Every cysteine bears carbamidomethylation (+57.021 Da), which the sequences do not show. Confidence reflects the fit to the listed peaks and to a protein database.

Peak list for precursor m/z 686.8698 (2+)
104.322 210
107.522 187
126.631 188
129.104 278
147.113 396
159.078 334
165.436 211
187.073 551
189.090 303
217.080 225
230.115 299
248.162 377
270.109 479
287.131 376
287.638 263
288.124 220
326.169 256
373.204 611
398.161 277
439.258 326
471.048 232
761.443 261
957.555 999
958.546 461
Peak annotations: 129.104 [y1-H2O] | 147.113 [y1] | 159.078 [a2] | 187.073 [b2] | 230.115 [internal TQ] | 248.162 [y2] | 270.109 [b3-H2O] | 288.124 [b3] | 326.169 [internal PVE] | 398.161 [b4-H2O] | 439.258 [internal PVEI] | 761.443 [y7] | 957.555 [y9]
ID: DATQPVEIASITK, probability 0.99
Mods: none; Molecular formula: C59H101N15O22; Error: +0.4 ppm; Intensity explained: 61%; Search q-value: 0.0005; From protein: serine-type D-Ala-D-Ala carboxypeptidase (dacC, A0A0H2ZQ17); Precursor neutral mass: 1371.725 Da; Order taken from the database: D1-A2, P5-V6, E7-I11

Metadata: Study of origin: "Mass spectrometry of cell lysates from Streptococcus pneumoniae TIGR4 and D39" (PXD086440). Species listed for the study: Streptococcus pneumoniae TIGR4 and Streptococcus pneumoniae D39. Enzyme: trypsin. Spectra were acquired on Q Exactive HF.